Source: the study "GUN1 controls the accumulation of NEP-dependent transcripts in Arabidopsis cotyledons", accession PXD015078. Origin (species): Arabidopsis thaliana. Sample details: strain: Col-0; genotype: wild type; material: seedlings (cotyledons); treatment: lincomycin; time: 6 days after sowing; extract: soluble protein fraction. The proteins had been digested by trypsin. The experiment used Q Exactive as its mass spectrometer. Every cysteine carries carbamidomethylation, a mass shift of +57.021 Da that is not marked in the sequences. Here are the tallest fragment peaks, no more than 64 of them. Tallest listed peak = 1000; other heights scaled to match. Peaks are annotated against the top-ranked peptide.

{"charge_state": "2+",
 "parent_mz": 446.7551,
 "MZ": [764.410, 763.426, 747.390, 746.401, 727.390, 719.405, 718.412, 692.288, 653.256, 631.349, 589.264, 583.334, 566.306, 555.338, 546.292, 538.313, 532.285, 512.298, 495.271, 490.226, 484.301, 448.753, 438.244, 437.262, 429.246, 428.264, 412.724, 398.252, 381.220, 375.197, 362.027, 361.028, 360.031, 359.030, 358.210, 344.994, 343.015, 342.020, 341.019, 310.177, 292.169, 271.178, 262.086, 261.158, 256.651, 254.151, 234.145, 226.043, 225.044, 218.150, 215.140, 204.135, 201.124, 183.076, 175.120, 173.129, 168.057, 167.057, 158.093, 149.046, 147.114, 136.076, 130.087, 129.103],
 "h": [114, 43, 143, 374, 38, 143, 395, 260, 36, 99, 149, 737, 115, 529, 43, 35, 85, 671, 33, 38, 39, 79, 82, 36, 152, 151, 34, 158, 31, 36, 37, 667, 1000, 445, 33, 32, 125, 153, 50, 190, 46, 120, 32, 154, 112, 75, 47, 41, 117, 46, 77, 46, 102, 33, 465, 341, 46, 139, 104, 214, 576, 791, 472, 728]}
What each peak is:
mz,ion
147.114,y1+ +K
310.177,y2+ +Y
381.220,y3+ +A
398.252,b3+ +RLQ
512.298,b4+ +N
256.651,b4++
583.334,b5+ +A
292.169,b5++
746.401,b6+ +Y
129.103,y1-H2O+
130.087,y1-NH3+
495.271,b4-NH3+
566.306,b5-NH3+
484.301,a4+
555.338,a5+
438.244,parent-NH3++
136.076,Y immonium
Rank 1: RLQNAYK, 90%
Molecular formula: C39H65N13O11
Error: +3.4 ppm
Cleavages seen: 4 of 6
Precursor neutral mass: 891.496 Da